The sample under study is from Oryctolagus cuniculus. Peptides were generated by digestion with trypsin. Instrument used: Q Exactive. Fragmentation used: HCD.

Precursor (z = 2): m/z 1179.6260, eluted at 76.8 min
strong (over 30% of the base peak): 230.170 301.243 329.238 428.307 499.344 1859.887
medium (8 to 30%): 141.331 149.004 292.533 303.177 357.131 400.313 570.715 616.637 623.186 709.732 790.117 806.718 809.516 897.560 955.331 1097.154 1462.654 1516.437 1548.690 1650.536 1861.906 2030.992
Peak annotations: 230.170 is intact tag | 301.243 is a1 | 303.177 is y3 | 329.238 is b1 | 400.313 is a2 | 428.307 is b2 | 499.344 is b3 | 897.560 is b7 | 1859.887 is y17
Candidate: (tmt)-VVAPTISSPVC(mmts)QEQLVEAGR
Estimated confidence: fairly confident
PTMs: a TMT 6/10/11-plex tag on the N-terminus and methylthio (MMTS) blocking on C11 | Formula: C98[13C]4H173N26[15N]O32S2 | Monoisotopic mass: 2357.2286 Da | Mass error: +3.8 ppm | Matched intensity: 65% | Precursor neutral mass: 2357.237 Da | Order taken from the database: P4-S7, S8-E17, A18-R20